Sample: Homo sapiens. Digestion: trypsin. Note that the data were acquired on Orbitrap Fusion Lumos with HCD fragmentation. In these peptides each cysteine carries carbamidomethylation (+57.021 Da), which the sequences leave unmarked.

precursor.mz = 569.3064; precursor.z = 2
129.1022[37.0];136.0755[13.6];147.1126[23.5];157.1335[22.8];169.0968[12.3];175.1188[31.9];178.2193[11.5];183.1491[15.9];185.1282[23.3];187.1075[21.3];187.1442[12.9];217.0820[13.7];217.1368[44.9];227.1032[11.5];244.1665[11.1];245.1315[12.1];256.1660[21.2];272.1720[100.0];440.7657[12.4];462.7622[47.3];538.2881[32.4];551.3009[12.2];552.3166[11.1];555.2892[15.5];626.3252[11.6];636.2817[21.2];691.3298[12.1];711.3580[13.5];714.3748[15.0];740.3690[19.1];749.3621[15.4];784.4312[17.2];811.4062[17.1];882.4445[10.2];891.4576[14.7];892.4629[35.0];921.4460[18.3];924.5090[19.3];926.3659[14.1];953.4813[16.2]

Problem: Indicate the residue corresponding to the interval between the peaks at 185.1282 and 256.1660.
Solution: gap=71.0378; residue=alanine (A); residue mass=71.0371

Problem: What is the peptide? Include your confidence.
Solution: ALAAANAAPDPR
Conf.: high, 99%
Other candidates: none

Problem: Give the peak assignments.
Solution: y1 (175.1188) | y2 (272.1720) | y5 (555.2892) | y6 (626.3252) | y7 (740.3690) | y8 (811.4062) | y9 (882.4445) | y10 (953.4813) | b2 (185.1282) | b3 (256.1660) | a2 (157.1335)